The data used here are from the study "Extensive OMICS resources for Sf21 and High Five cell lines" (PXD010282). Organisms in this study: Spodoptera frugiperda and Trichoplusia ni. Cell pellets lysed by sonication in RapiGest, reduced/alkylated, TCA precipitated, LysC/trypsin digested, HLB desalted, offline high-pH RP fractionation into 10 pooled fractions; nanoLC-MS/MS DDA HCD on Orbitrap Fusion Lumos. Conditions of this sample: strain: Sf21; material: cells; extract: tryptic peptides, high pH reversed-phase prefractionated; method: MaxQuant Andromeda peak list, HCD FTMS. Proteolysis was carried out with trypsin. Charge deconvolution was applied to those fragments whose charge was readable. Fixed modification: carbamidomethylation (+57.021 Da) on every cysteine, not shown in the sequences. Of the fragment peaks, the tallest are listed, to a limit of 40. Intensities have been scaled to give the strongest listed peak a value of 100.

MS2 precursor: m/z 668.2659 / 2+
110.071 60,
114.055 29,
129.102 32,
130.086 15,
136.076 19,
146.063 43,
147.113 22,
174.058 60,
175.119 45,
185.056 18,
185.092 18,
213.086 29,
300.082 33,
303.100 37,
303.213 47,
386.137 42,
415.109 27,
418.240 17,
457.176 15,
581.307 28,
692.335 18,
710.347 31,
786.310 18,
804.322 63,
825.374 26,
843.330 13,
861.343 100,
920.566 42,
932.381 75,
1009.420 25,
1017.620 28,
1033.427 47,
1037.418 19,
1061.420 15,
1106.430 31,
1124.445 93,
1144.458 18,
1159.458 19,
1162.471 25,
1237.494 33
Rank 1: [Acetyl]-METAGHSNMCR (99%)
Calculated monoisotopic mass: 1334.5166 Da; Cleavages seen: 6 of 10; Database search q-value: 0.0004; Observed mass: 1334.517 Da; Stretches of unproven order: H6-C10
Peak annotations: y1 175.119, y6 804.322, y7 861.343, y8 932.381, y9 1033.427, y10 1162.471, b1 174.058, b2 303.100, y6-H2O 786.310, y7-H2O 843.330, y10-H2O 1144.458, b3-H2O 386.137, b4-H2O 457.176, a1 146.063, Imm-H 110.071